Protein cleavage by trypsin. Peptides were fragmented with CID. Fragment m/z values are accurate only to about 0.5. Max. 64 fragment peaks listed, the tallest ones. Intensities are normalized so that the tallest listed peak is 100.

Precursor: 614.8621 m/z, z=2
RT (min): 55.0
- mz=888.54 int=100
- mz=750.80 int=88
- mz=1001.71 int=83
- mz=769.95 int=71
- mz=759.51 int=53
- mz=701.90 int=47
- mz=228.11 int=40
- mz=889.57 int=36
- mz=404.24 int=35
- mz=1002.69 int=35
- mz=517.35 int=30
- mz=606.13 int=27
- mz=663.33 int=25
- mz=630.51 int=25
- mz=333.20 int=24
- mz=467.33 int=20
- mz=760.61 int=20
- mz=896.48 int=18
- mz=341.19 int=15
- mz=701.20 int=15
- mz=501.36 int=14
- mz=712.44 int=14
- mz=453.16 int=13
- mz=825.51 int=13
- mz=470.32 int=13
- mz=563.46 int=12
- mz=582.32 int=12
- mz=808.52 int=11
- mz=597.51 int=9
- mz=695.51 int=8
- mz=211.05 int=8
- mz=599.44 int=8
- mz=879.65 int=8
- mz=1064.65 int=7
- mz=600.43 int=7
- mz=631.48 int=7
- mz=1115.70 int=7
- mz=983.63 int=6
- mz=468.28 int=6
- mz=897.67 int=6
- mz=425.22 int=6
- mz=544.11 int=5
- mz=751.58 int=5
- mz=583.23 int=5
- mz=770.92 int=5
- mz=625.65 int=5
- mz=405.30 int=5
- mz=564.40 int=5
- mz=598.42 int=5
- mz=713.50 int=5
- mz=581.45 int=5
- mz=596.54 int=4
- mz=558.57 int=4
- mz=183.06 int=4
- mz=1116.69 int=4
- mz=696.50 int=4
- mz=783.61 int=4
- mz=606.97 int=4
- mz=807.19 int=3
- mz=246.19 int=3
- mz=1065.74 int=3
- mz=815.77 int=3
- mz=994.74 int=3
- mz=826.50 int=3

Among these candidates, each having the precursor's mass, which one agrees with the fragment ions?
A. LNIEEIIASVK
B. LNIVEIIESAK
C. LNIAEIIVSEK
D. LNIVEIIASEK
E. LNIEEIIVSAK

A, peptide LNIEEIIASVK. Matched ions (b and y): 19 for A, 7 for B, 7 for C, 7 for D and 15 for E.

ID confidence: 99%
Marked peaks: {"888.54": "y8", "1001.71": "y9", "759.51": "y7", "228.11": "b2", "889.57": "y8 isotope", "404.24": "y4", "1002.69": "y9 isotope", "517.35": "y5", "606.13": "p-18^2+", "630.51": "y6", "333.20": "y3", "760.61": "y7 isotope", "896.48": "b8", "341.19": "b3", "501.36": "y9^2+", "712.44": "b6", "453.16": "b4-17", "825.51": "b7", "470.32": "b4", "582.32": "b5-17", "808.52": "b7-17", "211.05": "b2-17", "599.44": "b5", "879.65": "b8-17", "1064.65": "b10-18", "631.48": "y6 isotope", "1115.70": "y10", "897.67": "b8 isotope", "583.23": "b5-17 isotope", "405.30": "y4 isotope", "713.50": "b6 isotope", "581.45": "b5-18", "558.57": "y10^2+", "1116.69": "y10 isotope", "246.19": "y2", "826.50": "b7 isotope"}